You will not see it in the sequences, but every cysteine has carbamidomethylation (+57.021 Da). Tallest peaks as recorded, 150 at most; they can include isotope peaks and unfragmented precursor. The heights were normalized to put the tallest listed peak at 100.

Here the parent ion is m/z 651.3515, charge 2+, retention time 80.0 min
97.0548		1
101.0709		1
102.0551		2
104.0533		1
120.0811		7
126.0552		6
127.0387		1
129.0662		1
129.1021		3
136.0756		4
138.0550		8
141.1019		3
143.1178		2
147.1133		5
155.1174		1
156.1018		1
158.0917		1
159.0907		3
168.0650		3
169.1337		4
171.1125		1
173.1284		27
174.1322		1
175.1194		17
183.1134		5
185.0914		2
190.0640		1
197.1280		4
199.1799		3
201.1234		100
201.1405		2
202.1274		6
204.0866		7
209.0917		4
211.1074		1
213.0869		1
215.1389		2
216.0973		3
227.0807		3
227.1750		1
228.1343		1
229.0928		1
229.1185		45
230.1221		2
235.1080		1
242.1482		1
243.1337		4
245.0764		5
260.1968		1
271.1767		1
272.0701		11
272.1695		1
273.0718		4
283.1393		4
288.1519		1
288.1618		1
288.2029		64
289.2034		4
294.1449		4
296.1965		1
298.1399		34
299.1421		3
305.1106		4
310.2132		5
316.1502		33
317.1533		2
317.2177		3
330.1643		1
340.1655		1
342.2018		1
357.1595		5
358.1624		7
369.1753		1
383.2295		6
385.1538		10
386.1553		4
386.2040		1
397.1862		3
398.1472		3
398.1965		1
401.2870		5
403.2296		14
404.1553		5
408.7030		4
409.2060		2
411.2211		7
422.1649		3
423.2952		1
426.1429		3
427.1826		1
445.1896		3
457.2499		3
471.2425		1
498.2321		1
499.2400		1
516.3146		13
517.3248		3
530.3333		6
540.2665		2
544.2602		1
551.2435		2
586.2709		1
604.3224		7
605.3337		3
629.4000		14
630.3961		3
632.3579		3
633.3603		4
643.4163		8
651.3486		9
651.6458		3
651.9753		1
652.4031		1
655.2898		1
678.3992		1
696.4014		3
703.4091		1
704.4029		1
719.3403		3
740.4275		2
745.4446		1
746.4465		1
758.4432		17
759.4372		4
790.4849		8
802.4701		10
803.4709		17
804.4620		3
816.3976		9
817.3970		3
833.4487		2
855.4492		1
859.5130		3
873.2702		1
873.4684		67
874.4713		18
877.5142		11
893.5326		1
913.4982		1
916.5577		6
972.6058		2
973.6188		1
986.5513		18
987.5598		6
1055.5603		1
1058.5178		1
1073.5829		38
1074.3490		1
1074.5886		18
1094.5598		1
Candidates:
1. DLSIDELIDIR | 99%
Modified residues: none | Molecular formula: C56H96N14O21 | Mass error: +0.8 ppm | Backbone bonds with an ion: 9 of 10 | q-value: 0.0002 | Protein match: Pre-mRNA-processing factor 19 (PSYICH_LOCUS15149, A0A9P0DB76) | Residues: 46-56 | Taxon: Psylliodes chrysocephalus | Measured neutral mass: 1300.688 Da
Fragment annotation: 102.0551 is Imm-E; 158.0917 is y1-NH3; 175.1194 is y1; 199.1799 is internal-LI-CO; 201.1234 is a2; 202.1274 is a2 13C; 211.1074 is b2-H2O; 215.1389 is internal-EL-CO; 227.1750 is internal-LI; 229.1185 is b2; 230.1221 is b2 13C; 243.1337 is internal-EL; 245.0764 is internal-DE; 271.1767 is y2-NH3; 288.1519 is a3; 288.2029 is y2; 289.2034 is y2 13C; 298.1399 is b3-H2O; 299.1421 is b3-H2O 13C; 316.1502 is b3; 317.1533 is b3 13C; 342.2018 is internal-LID; 358.1624 is internal-IDE; 386.2040 is y3-NH3; 403.2296 is y3; 411.2211 is b4-H2O; 445.1896 is internal-SIDE; 471.2425 is internal-IDEL; 516.3146 is y4; 544.2602 is b5; 629.4000 is y5; 651.3486 is precursor++; 655.2898 is b6-H2O; 740.4275 is y6-H2O; 758.4432 is y6; 855.4492 is y7-H2O; 873.4684 is y7; 874.4713 is y7 13C; 986.5513 is y8; 987.5598 is y8 13C; 1073.5829 is y9; 1074.5886 is y9 13C

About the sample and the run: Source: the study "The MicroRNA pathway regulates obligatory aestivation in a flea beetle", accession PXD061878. This one is from Psylliodes chrysocephalus. Conditions of this sample: material: whole body, adult females (pool of 4). The enzyme used for digestion was trypsin. Acquisition: HCD on Q Exactive.